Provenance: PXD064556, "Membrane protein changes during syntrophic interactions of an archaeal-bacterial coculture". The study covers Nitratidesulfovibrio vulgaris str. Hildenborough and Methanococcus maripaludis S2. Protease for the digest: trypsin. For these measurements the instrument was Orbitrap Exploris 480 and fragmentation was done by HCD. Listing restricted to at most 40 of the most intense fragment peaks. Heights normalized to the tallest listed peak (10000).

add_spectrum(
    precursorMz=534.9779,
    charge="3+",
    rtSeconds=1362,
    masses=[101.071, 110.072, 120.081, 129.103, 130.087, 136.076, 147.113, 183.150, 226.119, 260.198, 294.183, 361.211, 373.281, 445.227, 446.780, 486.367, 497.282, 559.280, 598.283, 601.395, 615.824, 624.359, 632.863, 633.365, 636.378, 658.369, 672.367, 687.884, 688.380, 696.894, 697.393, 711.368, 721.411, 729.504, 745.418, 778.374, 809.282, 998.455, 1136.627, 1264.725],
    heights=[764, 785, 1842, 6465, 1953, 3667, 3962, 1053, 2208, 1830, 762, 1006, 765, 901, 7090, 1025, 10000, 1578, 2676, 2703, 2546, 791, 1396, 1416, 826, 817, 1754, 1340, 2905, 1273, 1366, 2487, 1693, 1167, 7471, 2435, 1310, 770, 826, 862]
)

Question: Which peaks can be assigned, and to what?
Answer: 147.113 = y1 +K | 260.198 = y2 +L | 373.281 = y3 +L | 486.367 = y4 +I | 601.395 = y5 +D | 446.780 = y7++ +YK | 1136.627 = y9 +ED | 1264.725 = y10 +K | 632.863 = y10++ | 696.894 = y11++ +Q | 745.418 = y12++ +P | 497.282 = y12+++ | 711.368 = b6 | 559.280 = b9++ +YKD | 615.824 = b10++ +I | 672.367 = b11++ +L | 129.103 = y1-H2O | 130.087 = y1-NH3 | 687.884 = y11-H2O++ | 688.380 = y11-NH3++ | 183.150 = a2 | 226.119 = PQ internal | 598.283 = PQKED internal | 101.071 = immonium Q | 136.076 = immonium Y | 633.365 = y10++ M+1 | 697.393 = y11++ M+1

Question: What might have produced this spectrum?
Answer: LPQKEDYKDILLK, near certain, 99%